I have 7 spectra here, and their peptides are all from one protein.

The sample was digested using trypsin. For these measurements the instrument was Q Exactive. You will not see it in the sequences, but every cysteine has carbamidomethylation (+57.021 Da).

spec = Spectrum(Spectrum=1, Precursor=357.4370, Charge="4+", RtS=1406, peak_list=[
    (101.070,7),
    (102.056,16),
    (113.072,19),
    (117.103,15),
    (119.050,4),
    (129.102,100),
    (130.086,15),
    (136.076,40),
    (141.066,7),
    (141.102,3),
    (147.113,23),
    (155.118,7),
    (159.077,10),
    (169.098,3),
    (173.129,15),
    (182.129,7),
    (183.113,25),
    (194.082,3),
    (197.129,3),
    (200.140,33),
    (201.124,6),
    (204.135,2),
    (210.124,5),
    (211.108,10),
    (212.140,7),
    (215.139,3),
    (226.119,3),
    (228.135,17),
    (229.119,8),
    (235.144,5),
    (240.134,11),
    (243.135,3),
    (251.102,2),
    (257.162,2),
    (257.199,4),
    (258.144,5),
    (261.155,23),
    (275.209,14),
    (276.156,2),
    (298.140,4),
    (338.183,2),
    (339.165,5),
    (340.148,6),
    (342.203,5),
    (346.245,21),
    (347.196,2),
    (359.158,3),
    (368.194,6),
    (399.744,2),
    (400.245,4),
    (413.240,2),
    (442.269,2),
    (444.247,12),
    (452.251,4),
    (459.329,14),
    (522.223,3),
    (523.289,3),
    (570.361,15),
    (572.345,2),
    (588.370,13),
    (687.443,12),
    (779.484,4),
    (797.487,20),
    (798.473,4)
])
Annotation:
m/z 147.11: y_1 +K
m/z 276.16: y_2 +E
m/z 347.20: y_3 +A
m/z 444.25: y_4 +P
m/z 572.35: y_5 +K
m/z 359.16: b_3 +DKD
m/z 522.22: b_4 +Y
m/z 129.10: y_1-H2O
m/z 130.09: y_1-NH3
m/z 258.14: y_2-H2O
m/z 226.12: b_2-H2O
m/z 102.06: immonium E
m/z 136.08: immonium Y
Candidate: DKDYAYVKPAEK
Estimated probability: 99%

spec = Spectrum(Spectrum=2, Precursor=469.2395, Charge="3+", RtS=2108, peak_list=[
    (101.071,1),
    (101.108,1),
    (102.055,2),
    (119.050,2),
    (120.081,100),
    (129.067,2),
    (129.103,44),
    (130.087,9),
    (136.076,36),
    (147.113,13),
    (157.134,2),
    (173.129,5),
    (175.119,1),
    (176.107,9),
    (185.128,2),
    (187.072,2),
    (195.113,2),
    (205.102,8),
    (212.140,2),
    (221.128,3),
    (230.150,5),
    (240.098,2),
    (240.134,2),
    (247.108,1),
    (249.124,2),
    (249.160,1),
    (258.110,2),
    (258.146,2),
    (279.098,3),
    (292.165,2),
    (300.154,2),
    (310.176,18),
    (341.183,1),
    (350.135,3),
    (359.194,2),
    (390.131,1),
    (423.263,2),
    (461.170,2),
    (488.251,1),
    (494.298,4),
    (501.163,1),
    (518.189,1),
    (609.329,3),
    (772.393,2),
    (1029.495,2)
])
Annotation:
m/z 147.11: y_1 +K
m/z 310.18: y_2 +Y
m/z 423.26: y_3 +I
m/z 494.30: y_4 +A
m/z 609.33: y_5 +D
m/z 772.39: y_6 +Y
m/z 1029.50: y_8 +EQ
m/z 249.12: b_2 +FT
m/z 129.10: y_1-H2O
m/z 130.09: y_1-NH3
m/z 292.17: y_2-H2O
m/z 488.25: b_4-H2O
m/z 221.13: a_2
m/z 157.13: int. AI-CO
m/z 185.13: int. AI
m/z 187.07: int. DA
m/z 212.14: int. TK-H2O
m/z 230.15: int. TK
m/z 240.10: int. EQ-H2O
m/z 240.13: int. KE-H2O
m/z 258.11: int. EQ
m/z 258.15: int. KE
m/z 279.10: int. YD
m/z 300.15: int. DAI
m/z 341.18: int. TKE-H2O
m/z 350.14: int. YDA
m/z 359.19: int. TKE
m/z 101.07: immonium Q
m/z 101.11: immonium K
m/z 102.06: immonium E
m/z 120.08: immonium F
m/z 136.08: immonium Y
Candidate: FTKEQYDAIYK
Estimated probability: 99%

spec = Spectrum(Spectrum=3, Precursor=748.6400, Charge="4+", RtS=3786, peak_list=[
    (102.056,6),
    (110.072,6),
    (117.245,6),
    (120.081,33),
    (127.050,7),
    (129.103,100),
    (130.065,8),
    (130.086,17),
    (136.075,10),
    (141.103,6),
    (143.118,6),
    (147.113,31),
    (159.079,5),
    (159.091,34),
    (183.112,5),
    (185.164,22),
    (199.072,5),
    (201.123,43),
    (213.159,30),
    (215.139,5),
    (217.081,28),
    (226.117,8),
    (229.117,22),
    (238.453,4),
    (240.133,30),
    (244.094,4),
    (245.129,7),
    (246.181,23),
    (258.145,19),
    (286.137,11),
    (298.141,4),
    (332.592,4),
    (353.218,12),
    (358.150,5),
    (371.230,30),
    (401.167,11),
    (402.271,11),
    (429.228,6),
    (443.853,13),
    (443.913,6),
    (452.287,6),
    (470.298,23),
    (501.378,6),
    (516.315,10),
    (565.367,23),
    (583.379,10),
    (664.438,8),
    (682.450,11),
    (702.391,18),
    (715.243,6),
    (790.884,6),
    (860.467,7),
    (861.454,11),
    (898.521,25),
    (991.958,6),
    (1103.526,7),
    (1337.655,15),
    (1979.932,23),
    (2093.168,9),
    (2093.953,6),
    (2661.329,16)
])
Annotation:
m/z 147.11: y_1 +K
m/z 246.18: y_2 +V
m/z 402.27: y_4 +GV
m/z 516.32: y_5 +N
m/z 702.39: y_6 +W
m/z 860.47: y_8 +GT
m/z 1337.66: y_12
m/z 790.88: y_14 2+ +DK
m/z 258.15: b_2 +EK
m/z 371.23: b_3 +I
m/z 470.30: b_4 +V
m/z 583.38: b_5 +L
m/z 682.45: b_6 +V
m/z 898.52: b_8 +TD
m/z 129.10: y_1-H2O
m/z 130.09: y_1-NH3
m/z 240.13: b_2-H2O
m/z 353.22: b_3-H2O
m/z 452.29: b_4-H2O
m/z 565.37: b_5-H2O
m/z 664.44: b_6-H2O
m/z 102.06: a_1
m/z 183.11: int. VT-H2O
m/z 185.16: int. IV-CO
m/z 199.07: int. TD-H2O
m/z 201.12: int. VT
m/z 213.16: int. IV
m/z 217.08: int. TD
m/z 229.12: int. DI
m/z 244.09: int. NE
m/z 286.14: int. DIG
m/z 358.15: int. WNG
m/z 401.17: int. DIGD
m/z 120.08: immonium F
m/z 159.09: immonium W
Candidate: EKIVLVTDIGDIDDKSFNEGTWNGVVK
Estimated probability: 99%

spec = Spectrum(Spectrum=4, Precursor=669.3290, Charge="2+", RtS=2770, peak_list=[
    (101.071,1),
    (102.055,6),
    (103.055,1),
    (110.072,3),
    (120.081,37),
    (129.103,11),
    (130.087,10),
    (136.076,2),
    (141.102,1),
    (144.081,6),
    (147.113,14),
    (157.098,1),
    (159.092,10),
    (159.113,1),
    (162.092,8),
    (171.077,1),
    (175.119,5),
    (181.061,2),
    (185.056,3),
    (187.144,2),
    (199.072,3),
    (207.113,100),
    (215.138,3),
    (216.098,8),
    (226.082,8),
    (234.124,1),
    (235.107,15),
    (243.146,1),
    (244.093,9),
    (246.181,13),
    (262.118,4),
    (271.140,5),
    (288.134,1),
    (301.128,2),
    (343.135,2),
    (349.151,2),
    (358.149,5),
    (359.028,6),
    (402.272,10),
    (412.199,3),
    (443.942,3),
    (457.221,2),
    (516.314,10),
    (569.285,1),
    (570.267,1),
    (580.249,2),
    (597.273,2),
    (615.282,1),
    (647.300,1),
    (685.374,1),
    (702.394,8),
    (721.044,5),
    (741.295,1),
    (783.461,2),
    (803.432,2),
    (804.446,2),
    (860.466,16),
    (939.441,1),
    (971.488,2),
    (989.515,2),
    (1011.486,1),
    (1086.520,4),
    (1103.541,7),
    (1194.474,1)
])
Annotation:
m/z 147.11: y_1 +K
m/z 246.18: y_2 +V
m/z 402.27: y_4 +GV
m/z 516.31: y_5 +N
m/z 702.39: y_6 +W
m/z 860.47: y_8 +GT
m/z 989.52: y_9 +E
m/z 1103.54: y_10 +N
m/z 235.11: b_2 +SF
m/z 349.15: b_3 +N
m/z 129.10: y_1-H2O
m/z 130.09: y_1-NH3
m/z 685.37: y_6-NH3
m/z 971.49: y_9-H2O
m/z 1086.52: y_10-NH3
m/z 207.11: a_2
m/z 157.10: int. GV
m/z 216.10: int. NE-CO
m/z 226.08: int. NE-H2O
m/z 234.12: int. FN-CO
m/z 244.09: int. NE
m/z 262.12: int. FN
m/z 271.14: int. NGV
m/z 288.13: int. TW
m/z 301.13: int. WN
m/z 358.15: int. WNG
m/z 457.22: int. WNGV
m/z 102.06: immonium E
m/z 120.08: immonium F
m/z 159.09: immonium W
Candidate: SFNEGTWNGVVK
Estimated probability: 99%

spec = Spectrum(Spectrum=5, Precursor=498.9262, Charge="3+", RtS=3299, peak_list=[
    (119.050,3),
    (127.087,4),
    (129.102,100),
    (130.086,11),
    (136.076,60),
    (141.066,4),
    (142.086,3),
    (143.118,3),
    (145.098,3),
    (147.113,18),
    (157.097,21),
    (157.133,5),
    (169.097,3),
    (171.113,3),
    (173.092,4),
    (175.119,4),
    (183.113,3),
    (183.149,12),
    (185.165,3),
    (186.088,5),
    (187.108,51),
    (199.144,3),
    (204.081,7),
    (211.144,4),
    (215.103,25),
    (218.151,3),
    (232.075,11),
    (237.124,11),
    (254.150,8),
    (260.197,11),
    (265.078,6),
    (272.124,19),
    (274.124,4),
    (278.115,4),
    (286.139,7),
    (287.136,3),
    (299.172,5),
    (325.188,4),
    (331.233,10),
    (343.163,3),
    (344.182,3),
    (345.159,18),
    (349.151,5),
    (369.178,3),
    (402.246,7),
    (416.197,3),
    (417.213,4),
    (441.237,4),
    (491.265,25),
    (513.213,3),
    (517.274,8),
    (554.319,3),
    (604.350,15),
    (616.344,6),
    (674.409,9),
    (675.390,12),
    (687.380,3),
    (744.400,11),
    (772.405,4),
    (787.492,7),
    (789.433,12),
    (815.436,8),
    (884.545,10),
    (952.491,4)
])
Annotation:
m/z 147.11: y_1 +K
m/z 260.20: y_2 +I
m/z 331.23: y_3 +A
m/z 491.27: y_4 +C
m/z 604.35: y_5 +L
m/z 675.39: y_6 +A
m/z 789.43: y_7 +N
m/z 952.49: y_8 +Y
m/z 157.10: b_2 +GV
m/z 272.12: b_3 +D
m/z 130.09: y_1-NH3
m/z 772.41: y_7-NH3
m/z 129.10: a_2
m/z 143.12: int. VA-CO
m/z 145.10: int. AT-CO
m/z 171.11: int. VA
m/z 173.09: int. AT
m/z 186.09: int. NA
m/z 187.11: int. VD-CO
m/z 204.08: int. CA-CO
m/z 215.10: int. VD
m/z 232.08: int. CA
m/z 274.12: int. LC
m/z 278.12: int. YN
m/z 286.14: int. DVA
m/z 299.17: int. NAL
m/z 345.16: int. ALC
m/z 349.15: int. YNA
m/z 416.20: int. ALCA
m/z 136.08: immonium Y
Candidate: GVDVATYNALCAIK
Estimated probability: 99%
Probable co-eluting peptide: IPLTEILAK, charge 2, m/z 499.32; its peaks: b_2 211.14, y_2 218.15, b_5 554.32, y_6 674.41, y_7 787.49, y_8 884.55

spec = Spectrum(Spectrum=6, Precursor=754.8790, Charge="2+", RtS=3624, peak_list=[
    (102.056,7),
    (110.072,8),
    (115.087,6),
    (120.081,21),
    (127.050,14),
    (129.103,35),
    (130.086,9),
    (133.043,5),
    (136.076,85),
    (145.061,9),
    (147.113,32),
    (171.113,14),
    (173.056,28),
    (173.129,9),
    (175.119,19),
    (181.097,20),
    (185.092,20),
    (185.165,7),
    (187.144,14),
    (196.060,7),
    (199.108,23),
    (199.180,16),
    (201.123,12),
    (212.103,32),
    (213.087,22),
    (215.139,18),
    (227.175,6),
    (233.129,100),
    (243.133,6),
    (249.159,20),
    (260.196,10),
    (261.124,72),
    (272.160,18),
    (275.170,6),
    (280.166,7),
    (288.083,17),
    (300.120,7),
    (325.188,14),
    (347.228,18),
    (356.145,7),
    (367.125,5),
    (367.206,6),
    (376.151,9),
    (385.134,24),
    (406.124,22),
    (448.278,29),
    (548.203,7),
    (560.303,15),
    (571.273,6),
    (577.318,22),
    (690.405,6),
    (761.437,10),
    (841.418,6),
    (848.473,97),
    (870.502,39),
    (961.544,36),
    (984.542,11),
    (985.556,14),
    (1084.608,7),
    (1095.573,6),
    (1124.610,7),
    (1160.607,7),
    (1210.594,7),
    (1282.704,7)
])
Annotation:
m/z 147.11: y_1 +K
m/z 260.20: y_2 +I
m/z 347.23: y_3 +S
m/z 448.28: y_4 +T
m/z 577.32: y_5 +E
m/z 690.41: y_6 +I
m/z 761.44: y_7 +A
m/z 848.47: y_8 +S
m/z 961.54: y_9 +I
m/z 1124.61: y_10 +Y
m/z 173.06: b_2 +GD
m/z 288.08: b_3 +D
m/z 385.13: b_4 +P
m/z 548.20: b_5 +Y
m/z 129.10: y_1-H2O
m/z 130.09: y_1-NH3
m/z 367.13: b_4-H2O
m/z 145.06: a_2
m/z 272.16: int. ISA
m/z 376.15: int. DPY
m/z 102.06: immonium E
m/z 136.08: immonium Y
Candidate: GDDPYISAIETSIK
Estimated probability: 99%

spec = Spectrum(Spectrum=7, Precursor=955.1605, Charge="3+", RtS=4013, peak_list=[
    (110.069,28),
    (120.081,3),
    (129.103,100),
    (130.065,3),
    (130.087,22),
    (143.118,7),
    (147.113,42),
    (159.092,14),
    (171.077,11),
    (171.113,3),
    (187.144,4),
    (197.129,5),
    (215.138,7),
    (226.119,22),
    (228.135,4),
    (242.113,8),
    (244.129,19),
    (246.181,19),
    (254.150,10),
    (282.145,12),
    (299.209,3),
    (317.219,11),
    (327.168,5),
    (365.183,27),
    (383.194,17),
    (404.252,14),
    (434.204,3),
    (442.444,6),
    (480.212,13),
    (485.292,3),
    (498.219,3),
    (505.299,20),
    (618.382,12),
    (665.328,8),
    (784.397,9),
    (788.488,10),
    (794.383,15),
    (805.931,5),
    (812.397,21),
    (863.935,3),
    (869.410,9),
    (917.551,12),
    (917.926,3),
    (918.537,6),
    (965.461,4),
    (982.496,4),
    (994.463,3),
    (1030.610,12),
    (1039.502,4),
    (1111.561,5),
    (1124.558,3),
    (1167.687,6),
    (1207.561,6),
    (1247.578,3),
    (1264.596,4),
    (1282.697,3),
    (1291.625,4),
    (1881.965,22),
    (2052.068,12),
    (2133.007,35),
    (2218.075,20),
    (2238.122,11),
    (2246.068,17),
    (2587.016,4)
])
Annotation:
m/z 147.11: y_1 +K
m/z 246.18: y_2 +V
m/z 317.22: y_3 +A
m/z 404.25: y_4 +S
m/z 505.30: y_5 +T
m/z 618.38: y_6 +I
m/z 788.49: y_8 +GI
m/z 1030.61: y_10 +LE
m/z 1167.69: y_11 +H
m/z 805.93: y_15 2+
m/z 1881.97: y_18 +GVD
m/z 2052.07: y_20 +GI
m/z 2238.12: y_21 +W
m/z 282.15: b_3 +(pyro)-QGL
m/z 383.19: b_4 +T
m/z 498.22: b_5 +D
m/z 812.40: b_7 +KW
m/z 869.41: b_8 +G
m/z 982.50: b_9 +I
m/z 1039.50: b_10 +G
m/z 2133.01: b_20
m/z 2246.07: b_21 +I
m/z 129.10: y_1-H2O
m/z 130.09: y_1-NH3
m/z 299.21: y_3-H2O
m/z 365.18: b_4-H2O
m/z 480.21: b_5-H2O
m/z 794.38: b_7-H2O
m/z 965.46: b_9-NH3
m/z 254.15: a_3
m/z 784.40: a_7
m/z 143.12: int. GL-CO
m/z 171.11: int. GL
m/z 187.14: int. LT-CO
m/z 197.13: int. LT-H2O
m/z 215.14: int. LT
m/z 228.14: int. GIG
m/z 244.13: int. DK
m/z 110.07: immonium H
m/z 159.09: immonium W
Candidate: (pyro)-QGLTDKWGIGVDSNQNHLEGIITSAVK
Estimated probability: 99%

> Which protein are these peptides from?
BMP family ABC transporter substrate-binding protein (FUT82_12460, A0AAE6M7N3, Treponema phagedenis).

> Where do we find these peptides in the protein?
EKIVLVTDIGDIDDKSFNEGTWNGVVK (33-59), SFNEGTWNGVVK (48-59), DKDYAYVKPAEK (69-80), GDDPYISAIETSIK (81-94), QGLTDKWGIGVDSNQNHLEGIITSAVK (251-277), GVDVATYNALCAIK (278-291), FTKEQYDAIYK (332-342).

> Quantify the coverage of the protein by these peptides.
105 of 383 residues, which is 27%.